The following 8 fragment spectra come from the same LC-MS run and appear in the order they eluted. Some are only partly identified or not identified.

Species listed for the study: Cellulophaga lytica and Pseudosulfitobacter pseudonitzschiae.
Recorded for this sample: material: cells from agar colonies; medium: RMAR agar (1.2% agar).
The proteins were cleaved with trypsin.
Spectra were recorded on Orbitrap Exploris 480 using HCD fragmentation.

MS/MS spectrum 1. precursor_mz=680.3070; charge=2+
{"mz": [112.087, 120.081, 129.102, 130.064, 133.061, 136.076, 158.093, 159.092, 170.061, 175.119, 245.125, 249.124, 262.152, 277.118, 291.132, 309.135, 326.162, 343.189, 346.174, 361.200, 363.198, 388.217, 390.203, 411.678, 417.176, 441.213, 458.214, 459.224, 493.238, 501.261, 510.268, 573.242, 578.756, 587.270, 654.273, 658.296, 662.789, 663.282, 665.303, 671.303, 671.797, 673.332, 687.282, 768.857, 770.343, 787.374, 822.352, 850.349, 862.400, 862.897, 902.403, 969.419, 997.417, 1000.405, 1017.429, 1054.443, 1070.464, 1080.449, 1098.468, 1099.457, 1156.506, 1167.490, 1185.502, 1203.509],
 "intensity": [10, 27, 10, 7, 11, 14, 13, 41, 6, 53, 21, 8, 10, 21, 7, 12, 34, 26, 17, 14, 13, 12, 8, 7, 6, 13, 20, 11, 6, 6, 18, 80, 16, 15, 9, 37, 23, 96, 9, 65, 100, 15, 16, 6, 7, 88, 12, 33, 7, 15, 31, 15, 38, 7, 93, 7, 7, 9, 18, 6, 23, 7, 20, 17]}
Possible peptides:
  WRDDNYFTSR, 0.99
Observed mass: 1358.599 Da
Order taken from the database: none
Fragment matches: {"y1": 175.119, "y2": 262.152, "y3": 363.198, "y4": 510.268, "y5": 673.332, "y6": 787.374, "y7": 902.403, "y8": 1017.429, "y9++": 587.270, "b2": 343.189, "b3": 458.214, "b4": 573.242, "b5": 687.282, "b6": 850.349, "b7": 997.417, "b8": 1098.468, "b9": 1185.502, "y1-NH3": 158.093, "y2-NH3": 245.125, "y3-NH3": 346.174, "y4-NH3": 493.238, "y6-NH3": 770.343, "y8-NH3": 1000.405, "y9-NH3": 1156.506, "y9-NH3++": 578.756, "b2-NH3": 326.162, "b8-H2O": 1080.449, "b9-H2O": 1167.490, "a6": 822.352, "a7": 969.419, "a8": 1070.464, "parent-H2O++": 671.303, "parent-NH3++": 671.797, "internal-FT": 249.124, "imm(R-NH3)": 112.087, "imm(F)": 120.081, "imm(Y)": 136.076, "imm(W)": 159.092}

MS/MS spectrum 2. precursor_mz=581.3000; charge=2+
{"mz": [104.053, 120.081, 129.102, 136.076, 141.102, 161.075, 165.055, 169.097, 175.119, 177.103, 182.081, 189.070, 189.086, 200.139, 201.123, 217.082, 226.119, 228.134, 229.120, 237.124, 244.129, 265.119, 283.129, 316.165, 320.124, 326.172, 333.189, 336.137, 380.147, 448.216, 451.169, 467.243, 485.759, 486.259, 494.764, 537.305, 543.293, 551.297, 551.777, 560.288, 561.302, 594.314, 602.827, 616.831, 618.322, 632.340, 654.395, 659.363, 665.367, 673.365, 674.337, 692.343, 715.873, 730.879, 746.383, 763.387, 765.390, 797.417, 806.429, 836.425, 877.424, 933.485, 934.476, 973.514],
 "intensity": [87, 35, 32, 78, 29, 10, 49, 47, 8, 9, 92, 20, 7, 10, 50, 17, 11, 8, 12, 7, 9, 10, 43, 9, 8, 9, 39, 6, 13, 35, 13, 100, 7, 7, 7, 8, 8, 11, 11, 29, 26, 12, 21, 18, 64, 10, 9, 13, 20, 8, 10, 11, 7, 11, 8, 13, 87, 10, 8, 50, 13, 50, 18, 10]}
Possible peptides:
  DLPAFGLN[Deamidated]SAR, 0.99
Observed mass: 1160.585 Da
Order taken from the database: D1-L2, S9-A10
Fragment matches: {"y1": 175.119, "y3": 333.189, "y4": 448.216, "y5": 561.302, "y6": 618.322, "y7": 765.390, "y8": 836.425, "y9": 933.485, "y9++": 467.243, "b2": 229.120, "b3": 326.172, "y3-NH3": 316.165, "y5-H2O": 543.293, "a2": 201.123, "imm(F)": 120.081}

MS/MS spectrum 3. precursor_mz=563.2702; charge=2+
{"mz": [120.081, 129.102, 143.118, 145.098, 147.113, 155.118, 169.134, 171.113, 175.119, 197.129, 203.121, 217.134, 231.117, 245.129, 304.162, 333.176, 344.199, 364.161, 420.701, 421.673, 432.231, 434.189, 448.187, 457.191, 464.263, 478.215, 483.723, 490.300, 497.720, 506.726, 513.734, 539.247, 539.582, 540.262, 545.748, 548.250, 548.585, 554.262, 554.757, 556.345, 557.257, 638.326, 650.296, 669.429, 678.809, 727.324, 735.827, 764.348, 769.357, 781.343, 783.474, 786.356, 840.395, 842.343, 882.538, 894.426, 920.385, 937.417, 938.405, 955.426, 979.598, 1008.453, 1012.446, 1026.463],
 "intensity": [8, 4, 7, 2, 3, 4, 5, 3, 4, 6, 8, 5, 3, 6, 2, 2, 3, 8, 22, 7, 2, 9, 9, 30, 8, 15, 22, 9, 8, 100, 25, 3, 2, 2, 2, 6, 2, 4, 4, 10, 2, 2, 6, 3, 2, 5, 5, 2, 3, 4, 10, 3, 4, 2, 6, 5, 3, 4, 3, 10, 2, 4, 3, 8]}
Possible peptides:
  VMIMWMADK selected as M+1, 0.70
  other, 0.30
Observed mass: 1124.526 Da (M+1 peak)
Fragment matches: {"y1": 147.113, "y3": 333.176, "y5": 650.296, "y6": 781.343, "y7": 894.426, "b2": 231.117, "b3": 344.199, "y1-H2O": 129.102, "y8-NH3": 1008.453, "a2": 203.121, "parent-NH3++": 554.262}

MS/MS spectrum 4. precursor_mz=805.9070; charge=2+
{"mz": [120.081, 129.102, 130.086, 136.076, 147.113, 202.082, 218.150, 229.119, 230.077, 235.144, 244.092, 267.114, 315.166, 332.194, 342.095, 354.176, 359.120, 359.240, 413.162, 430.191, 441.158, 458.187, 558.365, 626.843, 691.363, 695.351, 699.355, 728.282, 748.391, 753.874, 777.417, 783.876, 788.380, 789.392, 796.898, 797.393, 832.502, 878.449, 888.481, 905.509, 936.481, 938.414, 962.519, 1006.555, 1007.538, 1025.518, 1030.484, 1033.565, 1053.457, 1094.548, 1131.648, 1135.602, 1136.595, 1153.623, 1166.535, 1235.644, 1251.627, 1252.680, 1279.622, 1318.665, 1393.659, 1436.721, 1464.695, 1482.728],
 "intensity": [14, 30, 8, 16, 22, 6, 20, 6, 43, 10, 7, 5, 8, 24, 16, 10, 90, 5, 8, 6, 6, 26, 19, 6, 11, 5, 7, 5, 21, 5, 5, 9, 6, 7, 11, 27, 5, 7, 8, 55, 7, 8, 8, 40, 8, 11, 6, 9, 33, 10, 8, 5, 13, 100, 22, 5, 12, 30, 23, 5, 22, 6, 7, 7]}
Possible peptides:
  DNEVFTPIDLINAK + a sodium ion in place of a proton (+21.982 Da) (site open), 0.90
Observed mass: 1609.799 Da
Fragment matches: {"y1": 147.113, "y2": 218.150, "y3": 332.194, "y5": 558.365, "y8": 905.509, "y9": 1006.555, "y10": 1153.623, "y11": 1252.680, "y11++": 626.843, "y12++": 691.363, "y13++": 748.391, "b2": 230.077, "b3": 359.120, "b4": 458.187, "b9": 1053.457, "b10": 1166.535, "b11": 1279.622, "b12": 1393.659, "b13": 1464.695, "y1-H2O": 129.102, "y1-NH3": 130.086, "y3-NH3": 315.166, "y8-NH3": 888.481, "y10-H2O": 1135.602, "y10-NH3": 1136.595, "b3-NH3": 342.095, "b4-NH3": 441.158, "a2": 202.082, "a4": 430.191, "a11": 1251.627, "parent-H2O++": 796.898, "parent-NH3++": 797.393, "internal-EV": 229.119, "internal-NE": 244.092, "imm(F)": 120.081}

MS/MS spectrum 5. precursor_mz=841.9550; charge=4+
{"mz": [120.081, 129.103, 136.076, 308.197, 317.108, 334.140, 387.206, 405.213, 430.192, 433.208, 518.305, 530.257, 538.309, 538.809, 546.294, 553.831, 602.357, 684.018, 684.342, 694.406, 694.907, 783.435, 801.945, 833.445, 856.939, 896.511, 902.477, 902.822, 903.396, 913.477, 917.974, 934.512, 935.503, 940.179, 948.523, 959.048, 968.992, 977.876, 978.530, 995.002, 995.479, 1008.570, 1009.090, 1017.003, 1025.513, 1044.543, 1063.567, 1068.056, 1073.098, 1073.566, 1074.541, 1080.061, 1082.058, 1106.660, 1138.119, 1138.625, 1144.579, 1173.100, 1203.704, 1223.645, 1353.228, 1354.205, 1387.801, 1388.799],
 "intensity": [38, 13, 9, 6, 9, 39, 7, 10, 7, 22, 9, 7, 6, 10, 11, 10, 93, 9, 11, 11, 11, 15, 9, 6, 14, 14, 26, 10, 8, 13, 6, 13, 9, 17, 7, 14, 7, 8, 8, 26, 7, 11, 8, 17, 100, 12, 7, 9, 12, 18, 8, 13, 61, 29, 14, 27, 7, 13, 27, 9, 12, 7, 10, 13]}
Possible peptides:
  ADFVILSDNIMEVEASKIPTIKAEQVFIGGK selected as M+2, 0.35
  ADFVILSDN[Deamidated]IMEVEASKIPTIKAEQVFIGGK selected as M+1, 0.20
  other, 0.45
Observed mass: 3363.791 Da (M+2 peak)
Fragment matches for the first candidate: {"y9": 948.523, "y10++": 538.809, "y13": 1387.801, "y13++": 694.406, "y21++": 1138.119, "b3": 334.140, "b4": 433.208, "b5": 546.294, "y1-H2O": 129.103, "a4": 405.213, "imm(F)": 120.081, "y13++ isotope": 694.907, "y21++ isotope": 1138.625, "y13 isotope": 1388.799}

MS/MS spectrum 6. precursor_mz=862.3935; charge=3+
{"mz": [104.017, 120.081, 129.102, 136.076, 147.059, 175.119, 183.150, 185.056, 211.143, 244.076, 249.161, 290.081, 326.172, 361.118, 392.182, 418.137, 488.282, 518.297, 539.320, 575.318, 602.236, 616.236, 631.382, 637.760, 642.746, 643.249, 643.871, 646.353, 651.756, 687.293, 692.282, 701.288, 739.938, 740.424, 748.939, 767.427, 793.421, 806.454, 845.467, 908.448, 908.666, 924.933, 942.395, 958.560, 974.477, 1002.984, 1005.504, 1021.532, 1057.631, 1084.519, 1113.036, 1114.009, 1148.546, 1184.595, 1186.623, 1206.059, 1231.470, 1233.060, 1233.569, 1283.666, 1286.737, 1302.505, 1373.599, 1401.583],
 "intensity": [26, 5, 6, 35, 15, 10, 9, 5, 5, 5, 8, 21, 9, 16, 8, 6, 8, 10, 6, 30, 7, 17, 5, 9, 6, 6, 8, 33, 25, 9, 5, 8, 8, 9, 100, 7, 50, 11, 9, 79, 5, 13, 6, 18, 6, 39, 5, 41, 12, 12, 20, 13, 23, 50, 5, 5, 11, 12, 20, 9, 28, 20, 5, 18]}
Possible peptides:
  C[Propionamide]DAGYGVNATGEAVYLDFASAIER plus a sodium ion in place of a proton (+21.982 Da), site not determined, 0.40
  other, 0.60
Observed mass: 2584.159 Da
Fragment matches: {"y1": 175.119, "y4": 488.282, "y5": 575.318, "y6": 646.353, "y7": 793.421, "y8": 908.448, "y9": 1021.532, "y10": 1184.595, "y11": 1283.666, "y17++": 924.933, "y18++": 974.477, "y19++": 1002.984, "y20++": 1084.519, "y21++": 1113.036, "y22++": 1148.546, "y23++": 1206.059, "b2": 290.081, "b3": 361.118, "b4": 418.137, "b12": 1231.470, "b13": 1302.505, "b14": 1401.583, "a1": 147.059, "internal-YLD": 392.182, "imm(F)": 120.081, "imm(Y)": 136.076}

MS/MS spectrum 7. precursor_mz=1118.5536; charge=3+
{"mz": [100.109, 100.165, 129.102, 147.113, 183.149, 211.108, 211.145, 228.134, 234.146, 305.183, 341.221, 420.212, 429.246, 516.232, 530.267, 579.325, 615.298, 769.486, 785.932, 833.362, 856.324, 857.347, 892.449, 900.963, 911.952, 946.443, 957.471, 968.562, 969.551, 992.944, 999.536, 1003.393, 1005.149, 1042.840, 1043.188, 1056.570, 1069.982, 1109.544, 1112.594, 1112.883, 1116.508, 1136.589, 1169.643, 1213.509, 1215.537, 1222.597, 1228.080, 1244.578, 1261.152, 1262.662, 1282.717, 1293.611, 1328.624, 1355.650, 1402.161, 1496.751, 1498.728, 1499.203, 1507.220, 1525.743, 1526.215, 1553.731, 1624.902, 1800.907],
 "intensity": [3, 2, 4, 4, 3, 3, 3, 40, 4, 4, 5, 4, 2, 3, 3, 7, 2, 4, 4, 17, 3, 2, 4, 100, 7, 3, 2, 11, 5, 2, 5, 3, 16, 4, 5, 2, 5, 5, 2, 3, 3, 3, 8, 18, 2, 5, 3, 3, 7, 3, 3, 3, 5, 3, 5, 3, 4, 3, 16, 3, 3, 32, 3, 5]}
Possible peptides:
  LNIPIFAMVDTNSDPRPIDYIIPSNDDASK + a sodium ion in place of a proton (+21.982 Da) (site open), 0.40
  other, 0.60
Observed mass: 3352.639 Da
Fragment matches: {"y1": 147.113, "y2": 234.146, "y3": 305.183, "y4": 420.212, "y8": 833.362, "y9": 946.443, "y10++": 530.267, "y11": 1222.597, "y16": 1800.907, "y16++": 900.963, "y20++": 1109.544, "y24++": 1328.624, "y25++": 1402.161, "y27++": 1507.220, "y27+++": 1005.149, "y28+++": 1042.840, "b2": 228.134, "b3": 341.221, "b10": 1136.589, "b14": 1553.731, "b22++": 1261.152, "y1-H2O": 129.102, "y16-NH3++": 892.449, "y27-NH3++": 1498.728, "b2-NH3": 211.108, "a14": 1525.743, "parent-NH3+++": 1112.883, "internal-IP-CO": 183.149, "internal-IP": 211.145, "internal-PRPID": 579.325}

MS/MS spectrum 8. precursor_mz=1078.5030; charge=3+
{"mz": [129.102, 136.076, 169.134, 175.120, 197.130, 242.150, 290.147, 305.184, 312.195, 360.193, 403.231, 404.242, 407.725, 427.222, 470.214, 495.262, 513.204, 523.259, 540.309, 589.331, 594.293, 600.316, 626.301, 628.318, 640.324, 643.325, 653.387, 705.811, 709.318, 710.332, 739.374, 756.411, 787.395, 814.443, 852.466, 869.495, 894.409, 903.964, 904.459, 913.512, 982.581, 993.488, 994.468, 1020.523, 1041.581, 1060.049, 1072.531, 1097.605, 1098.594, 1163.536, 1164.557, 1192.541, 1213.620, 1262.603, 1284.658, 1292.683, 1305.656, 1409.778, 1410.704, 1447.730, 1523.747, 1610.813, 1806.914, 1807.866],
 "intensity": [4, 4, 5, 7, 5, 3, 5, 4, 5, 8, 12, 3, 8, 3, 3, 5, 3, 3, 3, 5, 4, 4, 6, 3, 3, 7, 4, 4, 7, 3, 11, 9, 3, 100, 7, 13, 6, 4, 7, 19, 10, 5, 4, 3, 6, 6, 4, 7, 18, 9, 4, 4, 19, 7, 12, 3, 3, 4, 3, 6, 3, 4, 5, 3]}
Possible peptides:
  VDDSKLEEFEAM[Oxidation]VAENFVDTADEEVVTGK selected as M+1, 0.85
  other, 0.15
Observed mass: 3232.487 Da (M+1 peak)
Order taken from the database: V1-E7, E8-E10, A11-M12, V13-E15, N16-F17, D19-V25, T27-K29
Fragment matches: {"y3": 305.184, "y4": 404.242, "y11": 1163.536, "y12": 1262.603, "y14": 1523.747, "b7": 787.395, "b10": 1192.541, "b12++": 705.811, "y1-H2O": 129.102, "b6-H2O": 640.324}